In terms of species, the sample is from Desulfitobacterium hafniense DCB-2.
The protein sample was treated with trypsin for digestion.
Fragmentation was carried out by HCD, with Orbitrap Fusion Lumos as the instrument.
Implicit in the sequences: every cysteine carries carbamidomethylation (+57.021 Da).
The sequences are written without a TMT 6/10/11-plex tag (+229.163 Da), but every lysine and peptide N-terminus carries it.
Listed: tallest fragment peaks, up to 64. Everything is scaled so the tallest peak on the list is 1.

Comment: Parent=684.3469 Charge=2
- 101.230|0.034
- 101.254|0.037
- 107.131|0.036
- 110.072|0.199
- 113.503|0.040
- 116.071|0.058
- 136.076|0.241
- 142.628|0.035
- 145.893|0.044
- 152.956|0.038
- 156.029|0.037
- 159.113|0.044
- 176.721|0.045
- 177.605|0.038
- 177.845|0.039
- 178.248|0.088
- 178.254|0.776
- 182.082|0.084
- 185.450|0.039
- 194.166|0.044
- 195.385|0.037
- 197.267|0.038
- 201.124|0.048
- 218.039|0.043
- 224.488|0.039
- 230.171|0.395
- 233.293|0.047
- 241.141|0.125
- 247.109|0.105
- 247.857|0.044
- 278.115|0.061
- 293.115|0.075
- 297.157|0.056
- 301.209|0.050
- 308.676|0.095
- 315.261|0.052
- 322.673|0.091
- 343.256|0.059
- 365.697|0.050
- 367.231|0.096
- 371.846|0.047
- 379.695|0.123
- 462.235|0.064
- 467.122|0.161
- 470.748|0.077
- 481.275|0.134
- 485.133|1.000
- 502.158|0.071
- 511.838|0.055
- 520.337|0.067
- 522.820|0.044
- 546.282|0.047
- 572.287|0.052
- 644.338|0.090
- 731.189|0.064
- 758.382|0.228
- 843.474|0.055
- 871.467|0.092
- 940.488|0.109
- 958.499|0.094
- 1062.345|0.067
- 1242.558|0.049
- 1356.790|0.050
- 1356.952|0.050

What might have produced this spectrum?
HNYNLSVEY [almost certain]

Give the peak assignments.
| m/z | ion |
|---|---|
| 110.07 | imm(H) |
| 136.08 | imm(Y) |
| 182.08 | y1 |
| 230.17 | tag ion |
| 293.12 | y2-18 |
| 367.23 | b1 |
| 379.70 | b4(2+) |
| 470.75 | b6-18(2+) |
| 481.28 | b2 |
| 644.34 | b3 |
| 758.38 | b4 |
| 843.47 | a5 |
| 871.47 | b5 |
| 940.49 | b6-18 |
| 958.50 | b6 |